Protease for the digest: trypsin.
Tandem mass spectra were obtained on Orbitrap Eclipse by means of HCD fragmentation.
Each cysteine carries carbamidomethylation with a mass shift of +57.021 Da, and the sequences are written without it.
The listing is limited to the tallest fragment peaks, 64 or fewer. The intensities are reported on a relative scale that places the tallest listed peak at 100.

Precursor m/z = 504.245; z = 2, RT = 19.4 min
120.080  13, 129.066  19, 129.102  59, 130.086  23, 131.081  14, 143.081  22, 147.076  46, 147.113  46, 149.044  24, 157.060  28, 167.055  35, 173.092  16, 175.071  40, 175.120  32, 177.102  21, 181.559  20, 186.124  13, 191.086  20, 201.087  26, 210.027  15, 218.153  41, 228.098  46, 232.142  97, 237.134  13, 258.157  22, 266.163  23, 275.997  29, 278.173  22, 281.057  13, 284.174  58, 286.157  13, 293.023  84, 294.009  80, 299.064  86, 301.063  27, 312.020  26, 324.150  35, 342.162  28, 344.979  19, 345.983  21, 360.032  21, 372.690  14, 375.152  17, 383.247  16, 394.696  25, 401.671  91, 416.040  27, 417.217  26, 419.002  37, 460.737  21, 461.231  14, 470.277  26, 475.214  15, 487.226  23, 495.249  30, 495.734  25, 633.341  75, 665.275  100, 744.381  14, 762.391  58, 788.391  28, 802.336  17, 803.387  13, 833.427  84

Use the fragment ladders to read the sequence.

The precursor's neutral mass is 1006.475 Da, given m/z 504.245 and charge 2+.

The y ions, taken from the C-terminus, build up from water plus a proton (19.018):
y1 147.113: +128.095 = K
y2 284.174: +137.061 = H
y3 383.247: +99.073 = V
y4 470.277: +87.030 = S
y5 633.341: +163.064 = Y
y6 762.391: +129.050 = E
y7 833.427: +71.036 = A
What remains between the final y ion and the whole peptide (MH+)? 174.06 = tentatively S + S

b series, read from the N-terminus, beginning at a proton (1.007):
b2 175.071: +174.064 = tentatively S + S
b4 375.152: +200.081 = a gap that fits A + E (order open)

Combined: [gap 174.064]AEYSVHK. These steps give only the mass of each gap.

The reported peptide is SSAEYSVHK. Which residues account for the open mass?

- SS: calculated 174.064, observed 174.064
The peptide's calculated mass is 1006.472 Da.

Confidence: 99%
Annotation: y1-H2O = 129.102, y1-NH3 = 130.086, a2 = 147.076, y1 = 147.113, b2-H2O = 157.060, b2 = 175.071, b3-H2O = 228.098, y2-H2O = 266.163, y2 = 284.174, y6-H2O^2 = 372.690, b4 = 375.152, y3 = 383.247, y7^2 = 417.217, y8^2 = 460.737, y4 = 470.277, parent-H2O^2 = 495.249, parent-NH3^2 = 495.734, y5 = 633.341, y6-H2O = 744.381, y6 = 762.391, y7 = 833.427